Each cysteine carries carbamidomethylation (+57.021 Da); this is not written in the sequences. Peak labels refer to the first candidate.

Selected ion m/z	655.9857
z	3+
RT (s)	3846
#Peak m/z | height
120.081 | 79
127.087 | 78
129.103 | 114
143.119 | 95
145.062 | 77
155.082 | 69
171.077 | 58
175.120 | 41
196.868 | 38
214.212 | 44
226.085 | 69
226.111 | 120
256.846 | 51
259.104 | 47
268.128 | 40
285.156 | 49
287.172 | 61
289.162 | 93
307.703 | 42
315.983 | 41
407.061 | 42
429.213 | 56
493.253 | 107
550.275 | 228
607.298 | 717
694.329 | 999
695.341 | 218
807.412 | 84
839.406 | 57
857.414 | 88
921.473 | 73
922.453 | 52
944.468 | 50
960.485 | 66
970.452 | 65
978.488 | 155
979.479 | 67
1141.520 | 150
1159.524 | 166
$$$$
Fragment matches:
immonium F: 120.081
b2: 145.062
y1: 175.120
int. SGGG: 259.104
int. GLGG: 285.156
y3: 289.162
b6: 429.213
y5: 493.253
y6: 550.275
y7: 607.298
y8: 694.329
y9: 807.412
b12-H2O: 839.406
b12: 857.414
b13-H2O: 970.452
y12: 978.488
b16-H2O: 1141.520
b16: 1159.524
Match: GSGLGGGLSGGGMGGGLSGGGFGGR
ID confidence: 0.90
Could also be: none in contention
Mods: none; Precursor mass error: +11.7 ppm; Cleavages seen: 11 of 24; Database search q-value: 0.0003; Precursor neutral mass: 1964.935 Da; Order not fixed by the main ion series: G1-S2, G3-G6, G7-G12, G21-F22

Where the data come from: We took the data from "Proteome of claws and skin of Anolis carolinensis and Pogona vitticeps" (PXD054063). Species listed for the study: Anolis carolinensis and Pogona vitticeps. The digestion used trypsin. MS instrument: Orbitrap Exploris 480 | fragmentation: HCD.